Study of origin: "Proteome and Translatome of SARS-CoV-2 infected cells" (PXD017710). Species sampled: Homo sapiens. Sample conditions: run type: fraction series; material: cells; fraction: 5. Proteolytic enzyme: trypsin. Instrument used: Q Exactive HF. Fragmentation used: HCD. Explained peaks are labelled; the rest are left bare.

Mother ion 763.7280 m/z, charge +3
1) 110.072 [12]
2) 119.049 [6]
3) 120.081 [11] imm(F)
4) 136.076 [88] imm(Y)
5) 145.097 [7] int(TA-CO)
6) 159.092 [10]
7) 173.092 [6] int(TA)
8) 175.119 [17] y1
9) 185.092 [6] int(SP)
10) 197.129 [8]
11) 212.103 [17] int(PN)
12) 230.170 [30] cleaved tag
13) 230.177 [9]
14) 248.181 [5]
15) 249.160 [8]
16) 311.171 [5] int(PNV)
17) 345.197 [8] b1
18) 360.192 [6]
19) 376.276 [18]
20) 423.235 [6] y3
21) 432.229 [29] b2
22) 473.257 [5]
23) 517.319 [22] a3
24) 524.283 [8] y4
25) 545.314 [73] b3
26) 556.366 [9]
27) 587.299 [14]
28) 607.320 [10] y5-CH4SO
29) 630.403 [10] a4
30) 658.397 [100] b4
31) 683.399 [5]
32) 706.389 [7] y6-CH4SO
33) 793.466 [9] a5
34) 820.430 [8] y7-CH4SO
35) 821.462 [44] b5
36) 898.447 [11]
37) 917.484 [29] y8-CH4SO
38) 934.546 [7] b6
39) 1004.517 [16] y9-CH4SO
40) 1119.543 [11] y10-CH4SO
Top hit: (+229.16)-DSIIYLTADSPNVM(+15.99)TTFR (firm, 99%)
Formula: C98[13C]4H162N23[15N]O33S
Calculated monoisotopic mass: 2288.1561 Da
Matched intensity: 82%
Cleavages seen: 9 of 17
Observed mass: 2288.162 Da